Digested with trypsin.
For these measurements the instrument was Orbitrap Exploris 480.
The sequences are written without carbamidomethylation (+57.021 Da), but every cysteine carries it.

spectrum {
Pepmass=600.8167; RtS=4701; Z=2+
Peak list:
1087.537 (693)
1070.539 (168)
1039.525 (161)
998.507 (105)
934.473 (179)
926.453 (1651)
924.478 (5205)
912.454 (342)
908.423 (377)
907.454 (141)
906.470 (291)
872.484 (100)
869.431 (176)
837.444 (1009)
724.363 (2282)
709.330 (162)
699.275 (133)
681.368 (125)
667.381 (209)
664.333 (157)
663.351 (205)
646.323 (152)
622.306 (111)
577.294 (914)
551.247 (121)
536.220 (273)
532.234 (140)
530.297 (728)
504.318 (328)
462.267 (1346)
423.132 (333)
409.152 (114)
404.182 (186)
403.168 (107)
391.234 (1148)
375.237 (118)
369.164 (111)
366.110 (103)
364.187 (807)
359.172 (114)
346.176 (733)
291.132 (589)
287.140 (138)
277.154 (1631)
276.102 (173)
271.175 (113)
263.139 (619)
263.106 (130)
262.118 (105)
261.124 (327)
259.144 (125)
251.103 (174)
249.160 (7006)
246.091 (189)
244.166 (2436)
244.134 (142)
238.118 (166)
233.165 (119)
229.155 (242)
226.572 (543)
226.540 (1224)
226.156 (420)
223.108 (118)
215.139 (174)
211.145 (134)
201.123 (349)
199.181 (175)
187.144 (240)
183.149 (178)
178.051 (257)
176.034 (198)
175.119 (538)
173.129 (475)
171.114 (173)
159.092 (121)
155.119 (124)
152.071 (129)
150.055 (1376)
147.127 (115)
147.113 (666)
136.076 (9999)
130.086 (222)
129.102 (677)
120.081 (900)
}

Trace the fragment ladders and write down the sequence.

Precursor at m/z 600.8167 and 2+, hence neutral mass 1199.619 Da.

We read the y series from the C-terminus, starting from water plus a proton (19.018):
y1 175.119: +156.101 = R
y3 375.237: +200.118 = possibly L/I + S, or T + V (order not shown)
y4 462.267: +87.030 = S
y5 577.294: +115.027 = D
y6 724.363: +147.069 = F
y7 837.444: +113.081 = L/I
y8 924.478: +87.034 = S
y9 1087.537: +163.059 = Y
Final y -> MH+: 113.09 = L/I

Reading the b ions from the N-terminus, with a proton (1.007) as the start:
b2 277.154: +276.147 = possibly L/I + Y (order not shown)
b3 364.187: +87.033 = S

Combined: LYSLFDS{200.118}R. These steps give only the mass of each gap. L = Leu or Ile.

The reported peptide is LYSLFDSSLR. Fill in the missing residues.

The gap of 200.118 is SL, calculated 200.116.
The whole peptide comes to 1199.619 Da, against 1199.619 measured.

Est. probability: 0.99
Assignments: 175.12 -> y1 +R; 375.24 -> y3 +SL; 462.27 -> y4 +S; 577.29 -> y5 +D; 724.36 -> y6 +F; 837.44 -> y7 +L; 924.48 -> y8 +S; 1087.54 -> y9 +Y; 277.15 -> b2 +LY; 364.19 -> b3 +S; 271.18 -> y2-NH3; 906.47 -> y8-H2O; 907.45 -> y8-NH3; 259.14 -> b2-H2O; 346.18 -> b3-H2O; 249.16 -> a2; 173.13 -> SL-CO internal; 201.12 -> SL internal; 223.11 -> YS-CO internal; 251.10 -> YS internal; 120.08 -> imm F; 136.08 -> imm Y